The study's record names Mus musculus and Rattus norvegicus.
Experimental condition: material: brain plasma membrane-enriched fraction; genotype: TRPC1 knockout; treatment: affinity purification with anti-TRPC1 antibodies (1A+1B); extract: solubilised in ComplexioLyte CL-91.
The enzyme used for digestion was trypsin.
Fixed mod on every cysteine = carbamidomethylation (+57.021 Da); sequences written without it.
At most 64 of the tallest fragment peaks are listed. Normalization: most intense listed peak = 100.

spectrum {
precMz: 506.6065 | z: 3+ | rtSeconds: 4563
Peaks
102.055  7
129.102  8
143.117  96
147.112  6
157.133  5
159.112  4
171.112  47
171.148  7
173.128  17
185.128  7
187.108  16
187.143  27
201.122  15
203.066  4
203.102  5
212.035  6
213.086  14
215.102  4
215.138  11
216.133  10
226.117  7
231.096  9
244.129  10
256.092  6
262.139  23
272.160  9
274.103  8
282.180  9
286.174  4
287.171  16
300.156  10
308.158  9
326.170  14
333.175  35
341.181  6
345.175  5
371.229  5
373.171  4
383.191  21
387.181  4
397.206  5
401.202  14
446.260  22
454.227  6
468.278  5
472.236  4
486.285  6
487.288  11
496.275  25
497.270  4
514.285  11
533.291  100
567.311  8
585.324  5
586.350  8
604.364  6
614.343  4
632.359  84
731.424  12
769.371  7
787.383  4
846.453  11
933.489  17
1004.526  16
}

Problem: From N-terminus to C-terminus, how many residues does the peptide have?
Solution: A total of 15 residues.

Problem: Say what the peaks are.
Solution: imm(E) = 102.055, y1-H2O = 129.102, a2 = 143.117, y1 = 147.112, internal-IA-CO = 157.133, internal-VS-CO = 159.112, b2 = 171.112, internal-SL-CO = 173.128, internal-IA = 185.128, internal-VS = 187.108, internal-TI-CO = 187.143, internal-SL = 201.122, internal-SD = 203.066, internal-ET-CO = 203.102, internal-ET-H2O = 213.086, internal-DV = 215.102, internal-TI = 215.138, internal-ET = 231.096, y2-H2O = 244.129, internal-ASD-H2O = 256.092, y2 = 262.139, a3 = 272.160, internal-ASD = 274.103, internal-TIA = 286.174, b3 = 300.156, y3 = 333.175, internal-VSLA = 371.229, internal-ASDV = 373.171, b4-H2O = 383.191, internal-IASD = 387.181, b4 = 401.202, y4 = 446.260, a5 = 486.285, b5-H2O = 496.275, b5-H2O M+1 = 497.270, b5 = 514.285, y5 = 533.291, b6-H2O = 567.311, b6 = 585.324, y6-H2O = 614.343, y6 = 632.359, y7 = 731.424, b8-H2O = 769.371, b8 = 787.383, y8 = 846.453, y9 = 933.489, y10 = 1004.526

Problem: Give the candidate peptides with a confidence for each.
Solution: GLETIASDVVSLAS[Formyl]K
Estimated confidence: fairly high
Could also be: none close

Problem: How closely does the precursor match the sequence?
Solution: Error -0.5 ppm vs. calculated m/z 506.6068.